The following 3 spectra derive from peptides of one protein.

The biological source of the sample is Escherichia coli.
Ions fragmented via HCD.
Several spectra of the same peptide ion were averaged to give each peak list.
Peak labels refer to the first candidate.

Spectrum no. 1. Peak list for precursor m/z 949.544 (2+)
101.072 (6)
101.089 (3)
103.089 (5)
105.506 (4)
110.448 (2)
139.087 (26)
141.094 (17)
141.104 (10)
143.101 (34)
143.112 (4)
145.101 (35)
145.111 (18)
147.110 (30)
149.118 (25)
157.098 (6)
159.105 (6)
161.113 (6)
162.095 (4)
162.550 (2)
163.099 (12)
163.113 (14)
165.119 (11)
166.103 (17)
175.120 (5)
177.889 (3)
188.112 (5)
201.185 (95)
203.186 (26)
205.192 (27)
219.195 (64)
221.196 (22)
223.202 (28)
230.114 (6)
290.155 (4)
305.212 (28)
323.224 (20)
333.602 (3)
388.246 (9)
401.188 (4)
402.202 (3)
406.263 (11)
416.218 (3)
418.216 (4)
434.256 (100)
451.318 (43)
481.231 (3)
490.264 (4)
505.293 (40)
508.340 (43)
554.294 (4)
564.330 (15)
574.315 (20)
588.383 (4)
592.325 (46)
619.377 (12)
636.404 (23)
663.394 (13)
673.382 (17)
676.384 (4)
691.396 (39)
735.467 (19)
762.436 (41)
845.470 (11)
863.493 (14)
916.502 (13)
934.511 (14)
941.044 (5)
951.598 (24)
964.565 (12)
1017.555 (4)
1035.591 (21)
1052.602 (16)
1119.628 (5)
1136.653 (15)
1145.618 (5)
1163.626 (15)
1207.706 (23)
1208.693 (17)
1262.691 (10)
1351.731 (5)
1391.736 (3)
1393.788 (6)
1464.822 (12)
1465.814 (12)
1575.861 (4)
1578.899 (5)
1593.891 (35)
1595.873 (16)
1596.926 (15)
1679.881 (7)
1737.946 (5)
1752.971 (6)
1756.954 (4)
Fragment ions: b1 434.256; b3 592.325; y2 508.340; y1 451.318; b5 762.436; b2 505.293; b4 691.396; whole tag 305.212; y9 1207.706; y3 636.404; b8 1035.591; b3-H2O 574.315; y4 735.467; b4-H2O 673.382; y9 M+1 1208.693; b9 1163.626; y8 1136.653; a3 564.330; b6 863.493; b7 934.511; a4 663.394; b7-H2O 916.502; y3-NH3 619.377; y12 M+1 1465.814; y12 1464.822; y6 964.565; a1 406.263; b6-H2O 845.470; b10 1262.691; Imm-Q 101.072; y11 1393.788; int. TQ 230.114; p-NH3(2+) 941.044; b9-H2O 1145.618; y8-NH3 1119.628; b8-H2O 1017.555; int. TATQ 402.202
Match: (itraq8)-EASVATATQVQGK(itraq8)
Conf.: 0.99

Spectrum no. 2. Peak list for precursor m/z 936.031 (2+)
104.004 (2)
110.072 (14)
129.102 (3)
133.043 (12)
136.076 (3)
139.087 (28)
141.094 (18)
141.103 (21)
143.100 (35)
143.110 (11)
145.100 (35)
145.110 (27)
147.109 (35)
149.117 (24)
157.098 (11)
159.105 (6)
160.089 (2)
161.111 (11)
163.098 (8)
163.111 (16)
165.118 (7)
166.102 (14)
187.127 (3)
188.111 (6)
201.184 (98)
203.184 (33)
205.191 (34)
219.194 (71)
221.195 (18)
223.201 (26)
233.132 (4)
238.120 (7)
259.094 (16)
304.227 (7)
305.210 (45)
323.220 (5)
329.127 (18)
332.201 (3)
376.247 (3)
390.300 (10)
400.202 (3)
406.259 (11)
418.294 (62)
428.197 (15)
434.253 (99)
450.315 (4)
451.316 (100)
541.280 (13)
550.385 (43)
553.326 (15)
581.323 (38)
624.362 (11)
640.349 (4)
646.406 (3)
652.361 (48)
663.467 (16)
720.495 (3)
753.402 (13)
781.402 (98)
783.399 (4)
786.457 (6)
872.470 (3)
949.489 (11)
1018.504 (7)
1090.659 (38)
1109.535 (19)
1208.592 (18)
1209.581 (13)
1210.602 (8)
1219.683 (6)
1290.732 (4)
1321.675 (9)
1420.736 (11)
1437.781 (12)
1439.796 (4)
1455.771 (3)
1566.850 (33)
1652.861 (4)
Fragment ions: y1 451.316; b1 434.253; b4 781.402; b3 652.361; whole tag 305.210; y2 550.385; b2 581.323; y7 1090.659; b7 1109.535; b8 1208.592; int. PAC(cam) 329.127; y3 663.467; int. PAC(cam)V 428.197; a2 553.326; a4 753.402; int. PAC(cam)VI 541.280; b8 M+1 1209.581; Imm-C(cam) 133.043; b10 1420.736; b6 949.489; a3 624.362; a1 406.259; b9 1321.675; b8 M+2 1210.602; y8 1219.683; y9 1290.732; int. PAC(cam)VIV 640.349
Match: (itraq8)-EFAEPAC(cam)VIVK(itraq8)
Conf.: 0.99

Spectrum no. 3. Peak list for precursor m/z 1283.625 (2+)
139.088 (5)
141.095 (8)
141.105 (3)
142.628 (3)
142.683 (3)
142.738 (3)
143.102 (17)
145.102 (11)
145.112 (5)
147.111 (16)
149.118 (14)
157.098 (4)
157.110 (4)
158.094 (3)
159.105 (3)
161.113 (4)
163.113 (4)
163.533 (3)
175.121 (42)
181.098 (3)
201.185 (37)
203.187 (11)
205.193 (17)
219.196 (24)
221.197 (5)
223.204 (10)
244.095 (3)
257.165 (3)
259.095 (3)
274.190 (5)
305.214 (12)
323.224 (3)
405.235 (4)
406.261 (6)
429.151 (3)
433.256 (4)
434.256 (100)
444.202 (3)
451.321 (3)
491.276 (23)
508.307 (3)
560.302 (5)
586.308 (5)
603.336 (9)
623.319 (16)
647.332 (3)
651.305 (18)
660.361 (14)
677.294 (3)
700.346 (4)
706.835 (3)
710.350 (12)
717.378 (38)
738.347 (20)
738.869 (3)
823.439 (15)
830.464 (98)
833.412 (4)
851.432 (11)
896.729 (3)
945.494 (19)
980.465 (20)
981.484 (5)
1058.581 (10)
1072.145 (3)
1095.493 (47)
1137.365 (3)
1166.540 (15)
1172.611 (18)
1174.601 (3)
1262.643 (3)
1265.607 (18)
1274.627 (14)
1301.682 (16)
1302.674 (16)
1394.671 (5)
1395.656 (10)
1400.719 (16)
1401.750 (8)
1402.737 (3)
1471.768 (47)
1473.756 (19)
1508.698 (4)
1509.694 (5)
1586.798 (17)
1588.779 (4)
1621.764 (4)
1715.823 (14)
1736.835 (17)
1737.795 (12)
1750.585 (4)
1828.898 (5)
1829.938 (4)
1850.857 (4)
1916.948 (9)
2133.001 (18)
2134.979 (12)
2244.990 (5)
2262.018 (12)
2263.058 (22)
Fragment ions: b1 434.256; y8 830.464; b7 1095.493; y14 1471.768; y1 175.121; y7 717.378; b2 491.276; b4 738.347; b6 980.465; y9 945.494; y20 2133.001; b9 1265.607; b3 651.305; y11 1172.611; y15 1586.798; b13 1736.835; y12 M+1 1302.674; a3 623.319; y12 1301.682; y13 1400.719; a5 823.439; b8 1166.540; y6 660.361; p-H2O(2+) 1274.627; y16 1715.823; whole tag 305.214; a4 710.350; b5 851.432; y10 1058.581; y5 603.336; a1 406.261; b11 M+1 1509.694; y17 1828.898; b10 1394.671; y5-NH3 586.308; b6 M+1 981.484; y2 274.190; b5-H2O 833.412; y7-NH3 700.346; b12 1621.764; y1-H2O 157.110; y3 405.235; b11 1508.698; int. EN 244.095; y1-NH3 158.094; y2-NH3 257.165
Match: (itraq8)-EGC(cam)SLEDAVENIDIGGPTMVR
Conf.: 0.99

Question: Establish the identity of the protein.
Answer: Bifunctional purine biosynthesis protein PurH (purH, P15639).

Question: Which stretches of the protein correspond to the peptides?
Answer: EGCSLEDAVENIDIGGPTMVR (115-135), EASVATATQVQGK (246-258), EFAEPACVIVK (277-287).

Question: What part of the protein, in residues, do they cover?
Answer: They cover 45 of 529 residues (9%).